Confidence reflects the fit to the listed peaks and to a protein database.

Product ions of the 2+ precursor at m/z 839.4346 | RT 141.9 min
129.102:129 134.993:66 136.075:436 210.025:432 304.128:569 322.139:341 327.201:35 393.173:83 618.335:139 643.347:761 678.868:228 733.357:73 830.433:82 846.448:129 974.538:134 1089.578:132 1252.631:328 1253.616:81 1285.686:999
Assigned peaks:
1285.686 y11
643.347 y11^2
304.128 b3-H2O
136.075 Imm-Y
322.139 b3
678.868 y12^2
618.335 y5
974.538 y8
1089.578 y9
846.448 y7
393.173 b4
830.433 precursor-H2O^2
733.357 y6
What it could be:
#1 GTYAPVDKLDLIC(+57.02)GR 99%
PTMs: carbamidomethylation on C13 | Chemical formula: C73H120N20O23S | Monoisotopic mass: 1676.8556 Da | Mass error: -0.6 ppm | Taxon: Pseudomonas putida | Observed mass: 1676.855 Da

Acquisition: The biological source of the sample is Pseudomonas putida KT2440. Sample details: strain: PaW85 (KT2440 isogenic); material: whole cells; genotype: rluA deletion; medium: M9 glucose + casamino acids; time: mid-log phase. Enzyme used for proteolysis: trypsin. Source instrument: LTQ Orbitrap XL.